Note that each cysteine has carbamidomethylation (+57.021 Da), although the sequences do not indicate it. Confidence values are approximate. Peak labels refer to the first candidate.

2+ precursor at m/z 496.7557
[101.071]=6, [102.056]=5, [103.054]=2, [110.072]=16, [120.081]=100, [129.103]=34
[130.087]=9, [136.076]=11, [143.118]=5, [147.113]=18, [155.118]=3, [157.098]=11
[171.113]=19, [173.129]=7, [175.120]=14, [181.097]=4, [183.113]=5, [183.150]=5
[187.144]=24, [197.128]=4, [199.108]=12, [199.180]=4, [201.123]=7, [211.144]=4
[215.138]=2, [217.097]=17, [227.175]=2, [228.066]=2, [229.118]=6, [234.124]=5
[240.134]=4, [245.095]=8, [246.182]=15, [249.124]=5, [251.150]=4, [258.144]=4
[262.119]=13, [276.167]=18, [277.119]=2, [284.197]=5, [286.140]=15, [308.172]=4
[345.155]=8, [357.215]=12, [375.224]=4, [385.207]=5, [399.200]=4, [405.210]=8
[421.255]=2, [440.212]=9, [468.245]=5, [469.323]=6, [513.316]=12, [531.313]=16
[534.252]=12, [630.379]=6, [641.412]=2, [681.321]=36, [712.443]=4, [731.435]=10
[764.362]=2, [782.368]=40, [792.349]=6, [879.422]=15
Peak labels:
  102.056 imm(E)
  120.081 imm(F)
  175.120 y1
  183.150 a2
  211.144 b2
  276.167 y2
  284.197 a3
  405.210 y3
  440.212 y7^2
  534.252 y4
  681.321 y5
  764.362 y6-H2O
  782.368 y6
  879.422 y7
Potential peptides:
  IPTFEETR - 0.99
Mods: none
Molecular formula: C44H69N11O15
Matched intensity: 40%
Backbone bonds with an ion: 7 of 7
Source protein: Ergothioneine biosynthesis protein 1 (egt-1, Q7RX33)
Protein positions: 694-701
Order taken from the database: none

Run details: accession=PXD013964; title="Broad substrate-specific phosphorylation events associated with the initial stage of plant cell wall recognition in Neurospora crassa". The sample comes from Neurospora crassa. Recorded for this sample: strain: FGSC 2489; genotype: wild type; medium: Vogel's salts, pre-grown on 2% sucrose; treatment: D-galacturonic acid + L-rhamnose; dose: 1 mM each; time: 2 minute. Enzyme used for proteolysis: trypsin. MS/MS acquired on Q Exactive.